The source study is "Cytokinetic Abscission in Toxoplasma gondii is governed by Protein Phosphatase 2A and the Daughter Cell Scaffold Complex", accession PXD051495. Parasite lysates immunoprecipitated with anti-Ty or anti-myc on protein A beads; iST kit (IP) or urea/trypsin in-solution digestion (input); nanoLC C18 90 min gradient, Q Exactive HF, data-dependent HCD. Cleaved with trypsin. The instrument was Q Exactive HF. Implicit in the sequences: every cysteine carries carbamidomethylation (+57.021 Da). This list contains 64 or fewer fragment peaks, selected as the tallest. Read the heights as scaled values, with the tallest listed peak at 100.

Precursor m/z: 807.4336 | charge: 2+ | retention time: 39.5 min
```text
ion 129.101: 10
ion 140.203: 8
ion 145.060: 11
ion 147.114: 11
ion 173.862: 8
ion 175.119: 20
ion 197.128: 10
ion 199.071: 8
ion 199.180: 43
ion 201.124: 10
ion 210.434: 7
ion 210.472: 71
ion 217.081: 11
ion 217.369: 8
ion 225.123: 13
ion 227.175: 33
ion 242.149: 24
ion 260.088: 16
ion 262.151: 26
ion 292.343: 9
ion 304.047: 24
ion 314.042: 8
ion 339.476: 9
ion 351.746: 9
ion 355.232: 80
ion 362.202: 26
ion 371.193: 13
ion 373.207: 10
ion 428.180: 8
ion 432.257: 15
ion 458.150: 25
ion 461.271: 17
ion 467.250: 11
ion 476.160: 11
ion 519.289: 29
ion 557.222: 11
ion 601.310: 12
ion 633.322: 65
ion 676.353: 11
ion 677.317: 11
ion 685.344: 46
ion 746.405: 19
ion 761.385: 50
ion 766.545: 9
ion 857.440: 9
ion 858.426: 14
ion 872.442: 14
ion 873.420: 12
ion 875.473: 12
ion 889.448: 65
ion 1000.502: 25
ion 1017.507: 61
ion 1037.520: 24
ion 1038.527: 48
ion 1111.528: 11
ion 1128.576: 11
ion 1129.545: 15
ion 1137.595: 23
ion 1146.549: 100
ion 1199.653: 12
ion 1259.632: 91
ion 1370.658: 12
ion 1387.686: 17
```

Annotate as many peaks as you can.
  175.12 y1 +R
  262.15 y2 +S
  432.26 y4 +GL
  519.29 y5 +S
  633.32 y6 +N
  761.39 y7 +Q
  889.45 y8 +Q
  1017.51 y9 +Q
  1146.55 y10 +E
  1259.63 y11 +L
  1387.69 y12 +Q
  227.18 b2 +LL
  355.23 b3 +Q
  1370.66 y12-NH3
  685.34 y12-H2O^2+
  199.18 a2
  201.12 int LS
  242.15 int LQ
  371.19 int QLE

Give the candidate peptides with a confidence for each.
LLQLEQQQNSGLSR
Certainty: 0.99
Probable second peptide in the scan: SGDSEVYQLGDVSQK/2 at m/z 806.38, with b2 145.06, y1 147.11, b3 260.09, y3 362.20, y4 461.27, b5 476.16, y7 746.41, y9 1037.52